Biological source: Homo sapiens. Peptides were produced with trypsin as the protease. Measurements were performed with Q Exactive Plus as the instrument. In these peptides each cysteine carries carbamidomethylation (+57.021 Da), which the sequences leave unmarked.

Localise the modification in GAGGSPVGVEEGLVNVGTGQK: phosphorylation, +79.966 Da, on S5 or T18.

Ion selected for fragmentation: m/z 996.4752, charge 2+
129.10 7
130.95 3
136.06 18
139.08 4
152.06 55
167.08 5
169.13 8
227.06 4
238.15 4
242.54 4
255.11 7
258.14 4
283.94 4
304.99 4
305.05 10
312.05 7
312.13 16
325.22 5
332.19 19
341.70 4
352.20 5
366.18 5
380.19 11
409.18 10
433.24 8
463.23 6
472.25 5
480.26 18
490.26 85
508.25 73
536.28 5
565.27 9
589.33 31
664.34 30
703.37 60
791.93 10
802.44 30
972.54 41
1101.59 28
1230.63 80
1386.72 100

Site: S5. Peptide: GAGGS(ph)PVGVEEGLVNVGTGQK. There is a fit between y5 at 490.26, y12 at 1230.63 and y14 at 1386.72 and S5, and none between y5 at 490.26, y12 at 1230.63 and y14 at 1386.72 and T18.

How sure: 99%
Peak identities: y14 = 1386.72, y5 = 490.26, y12 = 1230.63, b7-H3PO4 = 508.25, y7 = 703.37, y10 = 972.54, y6 = 589.33, b9-H3PO4 = 664.34, y8 = 802.44, y11 = 1101.59, y3 = 332.19, b5-H3PO4 = 312.13, y16^2+ = 791.93, b6-H3PO4 = 409.18, b8-H3PO4 = 565.27, y4 = 433.24, y1-H2O = 129.10, y5-H2O = 472.25, y2-NH3 = 258.14